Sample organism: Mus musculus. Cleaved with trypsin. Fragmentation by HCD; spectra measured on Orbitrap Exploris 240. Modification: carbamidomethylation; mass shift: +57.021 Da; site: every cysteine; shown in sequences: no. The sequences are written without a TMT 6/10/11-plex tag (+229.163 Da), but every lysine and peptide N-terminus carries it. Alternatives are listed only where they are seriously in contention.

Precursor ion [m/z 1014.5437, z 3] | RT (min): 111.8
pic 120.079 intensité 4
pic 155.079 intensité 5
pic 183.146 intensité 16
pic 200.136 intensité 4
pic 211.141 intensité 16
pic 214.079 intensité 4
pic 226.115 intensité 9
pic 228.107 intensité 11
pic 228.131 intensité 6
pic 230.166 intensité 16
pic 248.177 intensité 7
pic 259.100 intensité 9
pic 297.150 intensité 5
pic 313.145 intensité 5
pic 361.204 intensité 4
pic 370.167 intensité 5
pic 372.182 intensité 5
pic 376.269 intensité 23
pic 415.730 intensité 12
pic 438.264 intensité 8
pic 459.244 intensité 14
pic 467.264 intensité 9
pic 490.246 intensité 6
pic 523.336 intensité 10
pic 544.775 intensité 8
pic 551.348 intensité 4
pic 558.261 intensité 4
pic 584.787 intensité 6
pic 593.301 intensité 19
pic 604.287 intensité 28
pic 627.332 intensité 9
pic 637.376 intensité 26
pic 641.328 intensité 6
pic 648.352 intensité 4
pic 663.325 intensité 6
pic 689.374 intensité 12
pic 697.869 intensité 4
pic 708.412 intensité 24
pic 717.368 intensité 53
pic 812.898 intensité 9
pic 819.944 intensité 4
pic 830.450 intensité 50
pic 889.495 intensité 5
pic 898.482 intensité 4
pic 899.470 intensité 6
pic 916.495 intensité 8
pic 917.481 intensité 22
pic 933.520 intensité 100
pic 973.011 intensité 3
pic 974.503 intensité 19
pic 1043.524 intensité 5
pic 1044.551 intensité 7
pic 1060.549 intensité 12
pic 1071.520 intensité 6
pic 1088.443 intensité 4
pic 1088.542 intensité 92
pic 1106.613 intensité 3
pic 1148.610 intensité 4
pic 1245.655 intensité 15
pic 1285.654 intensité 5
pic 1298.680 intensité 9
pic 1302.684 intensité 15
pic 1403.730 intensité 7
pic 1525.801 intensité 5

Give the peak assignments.
933.520 y6, 1088.542 b8, 717.368 b4, 830.450 b5, 604.287 b3, 637.376 y3, 708.412 y4, 376.269 y1, 917.481 b6, 974.503 b7, 230.166 intact tag, 183.146 PL-CO internal, 211.141 PL internal, 1245.655 y9, 1302.684 y10, 1060.549 a8, 689.374 a4, 523.336 y2, 1298.680 b10, 467.264 y6^2, 259.100 SGN internal, 226.115 QP internal, 438.264 NPLL internal, 916.495 y6-NH3, 1403.730 y11, 1044.551 y7-NH3, 490.246 b2, 228.131 NI internal, 1071.520 b8-NH3, 899.470 b6-H2O, 372.182 LSGN internal, 370.167 GPSQ internal, 313.145 PSQ internal, 297.150 PQA internal, 1285.654 y10-NH3, 155.079 GP internal, 1525.801 b12, 551.348 PLLNL internal, 120.079 F immonium, 361.204 b1, 558.261 PQANF internal, 1148.610 y8, 200.136 NI-CO internal

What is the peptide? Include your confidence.
#1 MENILSGNPLLNLTGPSQPQANFK (very strong)

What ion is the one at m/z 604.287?
The peak at m/z 604.287 belongs to b3, i.e. the first 3 residues (MEN), charge 1+.

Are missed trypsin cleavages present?
No missed sites.

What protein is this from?
Spliceosome-associated protein CWC15 homolog (Cwc15, Q9JHS9), residues 160 to 183.

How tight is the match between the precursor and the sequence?
Calculated m/z: 1014.5547; error: -10.8 ppm.